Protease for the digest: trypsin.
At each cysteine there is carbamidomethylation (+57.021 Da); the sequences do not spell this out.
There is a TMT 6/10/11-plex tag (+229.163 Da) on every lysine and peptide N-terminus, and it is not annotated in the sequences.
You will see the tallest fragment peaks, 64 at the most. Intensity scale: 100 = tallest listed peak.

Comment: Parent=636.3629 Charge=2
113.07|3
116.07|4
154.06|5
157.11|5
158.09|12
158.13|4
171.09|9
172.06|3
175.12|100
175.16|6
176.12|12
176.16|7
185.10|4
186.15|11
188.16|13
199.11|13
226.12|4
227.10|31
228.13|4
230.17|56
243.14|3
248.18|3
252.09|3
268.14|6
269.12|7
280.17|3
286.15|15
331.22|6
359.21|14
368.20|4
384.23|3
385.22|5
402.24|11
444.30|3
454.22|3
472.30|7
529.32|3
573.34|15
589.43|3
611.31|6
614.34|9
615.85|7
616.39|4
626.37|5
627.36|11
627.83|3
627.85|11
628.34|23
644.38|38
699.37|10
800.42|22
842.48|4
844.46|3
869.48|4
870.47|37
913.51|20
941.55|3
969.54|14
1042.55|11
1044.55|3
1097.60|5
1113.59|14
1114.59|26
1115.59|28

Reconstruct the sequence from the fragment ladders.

The precursor sits at m/z 636.3629 with charge 2+, so the neutral mass is 1270.711 Da.

y fragments, read from the C-terminus, starting with one water and one proton (19.018):
y1 175.12: +156.10 = R
y3 402.24: +227.12 = perhaps A + R, or L/I + N, or Q + V (order unknown)
y5 628.34: +226.10 = perhaps E + P (order unknown)
y6 699.37: +71.03 = A
y7 800.42: +101.05 = T
y8 913.51: +113.09 = L/I
From the final y ion to the whole peptide (MH+): 358.21 = E with the terminal +229.16

Reading the b ions from the N-terminus, with a proton (1.007) as the start:
b1 359.21: +358.20 = E with the terminal +229.16
b2 472.30: +113.09 = L/I
b3 573.34: +101.04 = T
b4 644.38: +71.04 = A
b6 870.47: +226.09 = perhaps E + P (order unknown)
b7 969.54: +99.07 = V
b8 1097.60: +128.06 = Q
Remaining mass between the last b ion and MH+ - H2O: 156.11 = R

Partial sequence: ELTA[226.09]VQR. I and L are not distinguished.

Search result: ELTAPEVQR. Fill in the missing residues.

226.09 Da is PE, whose residues add up to 226.095.
Peptide mass: 1270.708 Da (calculated).

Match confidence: 99%
Ions assigned: y(1) = 175.12, cleaved tag = 230.17, b(4) = 644.38, b(6) = 870.47, int PE = 227.10, y(5) = 628.34, y(7) = 800.42, y(8) = 913.51, b(3) = 573.34, y(2)-NH3 = 286.15, b(1) = 359.21, b(7) = 969.54, int PE-CO = 199.11, y(1)-NH3 = 158.09, y(3) = 402.24, parent-NH3²⁺ = 627.85, parent-H2O²⁺ = 627.36, y(6) = 699.37, b(2) = 472.30, y(5)-NH3 = 611.31, a(1) = 331.22, y(1)-H2O = 157.11, b(4)-H2O = 626.37, y(3)-NH3 = 385.22, b(8) = 1097.60, a(4) = 616.39, a(6) = 842.48, int VQ = 228.13, a(2) = 444.30, y(3)-H2O = 384.23, a(7) = 941.55